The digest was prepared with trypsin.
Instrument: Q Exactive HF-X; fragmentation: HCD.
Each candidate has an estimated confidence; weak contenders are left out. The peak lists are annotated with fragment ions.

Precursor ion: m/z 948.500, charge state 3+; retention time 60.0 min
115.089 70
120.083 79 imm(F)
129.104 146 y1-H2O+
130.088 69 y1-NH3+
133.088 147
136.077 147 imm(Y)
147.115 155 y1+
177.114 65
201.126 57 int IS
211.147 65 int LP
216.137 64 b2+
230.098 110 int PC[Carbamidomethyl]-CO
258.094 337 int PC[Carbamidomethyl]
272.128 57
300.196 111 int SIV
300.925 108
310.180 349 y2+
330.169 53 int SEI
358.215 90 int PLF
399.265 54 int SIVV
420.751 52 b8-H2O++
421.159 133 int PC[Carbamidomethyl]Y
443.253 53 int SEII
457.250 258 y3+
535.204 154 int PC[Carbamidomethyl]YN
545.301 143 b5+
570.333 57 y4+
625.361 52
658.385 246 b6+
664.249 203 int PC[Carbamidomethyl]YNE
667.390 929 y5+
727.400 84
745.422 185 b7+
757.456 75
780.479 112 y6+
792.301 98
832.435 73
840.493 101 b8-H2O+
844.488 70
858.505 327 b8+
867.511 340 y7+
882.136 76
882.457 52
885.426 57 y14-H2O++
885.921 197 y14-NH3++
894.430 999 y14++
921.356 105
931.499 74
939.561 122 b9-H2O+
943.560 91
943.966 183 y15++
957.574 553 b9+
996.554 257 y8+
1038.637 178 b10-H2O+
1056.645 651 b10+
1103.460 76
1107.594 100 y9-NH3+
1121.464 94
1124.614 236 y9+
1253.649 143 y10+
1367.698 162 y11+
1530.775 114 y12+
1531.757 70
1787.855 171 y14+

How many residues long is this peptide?
24 residues.

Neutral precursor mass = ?
With 1.00728 as the proton mass, (m/z − 1.00728) × 3 = 2842.478 Da.

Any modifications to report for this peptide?
Yes. Modification(s): carbamidomethylation on C12.

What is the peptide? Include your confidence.
SKSEIISIVVPC[Carbamidomethyl]YNEQESLPLFYK
Confidence: 99%

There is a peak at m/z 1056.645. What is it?
Peak at m/z 1056.645, assigned b10+: the first 10 residues (SKSEIISIVV), charge 1+.